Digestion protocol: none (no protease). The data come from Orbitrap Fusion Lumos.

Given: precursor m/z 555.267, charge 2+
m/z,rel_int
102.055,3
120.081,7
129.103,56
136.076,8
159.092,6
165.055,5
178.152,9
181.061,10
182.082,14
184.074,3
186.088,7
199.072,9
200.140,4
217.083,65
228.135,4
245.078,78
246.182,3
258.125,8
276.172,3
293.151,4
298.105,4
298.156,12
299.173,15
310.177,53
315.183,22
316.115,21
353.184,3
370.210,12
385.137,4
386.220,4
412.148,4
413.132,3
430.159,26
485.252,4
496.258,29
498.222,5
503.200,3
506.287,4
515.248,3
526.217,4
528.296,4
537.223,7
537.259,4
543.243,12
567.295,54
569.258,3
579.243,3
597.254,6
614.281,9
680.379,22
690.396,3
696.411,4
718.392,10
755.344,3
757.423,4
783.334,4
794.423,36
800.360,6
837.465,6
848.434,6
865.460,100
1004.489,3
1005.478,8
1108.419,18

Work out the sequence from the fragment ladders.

With a charge of 2+, the precursor at m/z 555.267 amounts to 1108.519 Da as a neutral molecule.

The y-ion series, read from the C-terminus, with a start of 19.018 (water plus a proton):
y1 182.082: +163.064 = Y
y2 310.177: +128.095 = K
y3 496.258: +186.081 = W
y4 567.295: +71.037 = A
y5 680.379: +113.084 = L/I
y6 794.423: +114.044 = N
y7 865.460: +71.037 = A
Going from the last y ion to the whole peptide (MH+): 244.07 = a gap that may be D + E (this step gives no order)

Series: b; read from: N-terminus; start: a proton (1.007):
b2 245.078: +244.071 = a gap that may be D + E, or M(+15.99) + P (this step gives no order)
b3 316.115: +71.037 = A
b4 430.159: +114.044 = N
b5 543.243: +113.084 = L/I
b6 614.281: +71.038 = A
b7 800.360: +186.079 = W
Delta mass, final b ion to full peptide (MH+ minus water): 291.16 = a gap that may be K + Y (this step gives no order)

That gives {244.071}ANLAWKY; these steps do not settle the rest. L = Leu or Ile.

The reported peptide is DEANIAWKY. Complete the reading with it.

244.071: DE, 244.070 by calculation
Its calculated mass is 1108.519 Da, and the precursor gives 1108.519.

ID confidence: 99%
Labelled peaks: 865.460 y7, 245.078 b2, 217.083 a2, 567.295 y4, 310.177 y2, 794.423 y6, 496.258 y3, 430.159 b4, 315.183 internal WK, 680.379 y5, 316.115 b3, 299.173 internal ANI, 182.082 y1, 543.243 b5, 370.210 internal ANIA, 614.281 b6, 258.125 internal AW, 136.076 immonium Y, 186.088 internal AN, 597.254 b6-17, 159.092 immonium W, 800.360 b7, 848.434 y7-17, 485.252 internal NIAW, 200.140 internal NI-28, 526.217 b5-17, 228.135 internal NI, 412.148 b4-18, 386.220 internal AWK, 293.151 y2-17, 783.334 b7-17, 298.105 b3-18, 515.248 a5, 413.132 b4-17, 102.055 immonium E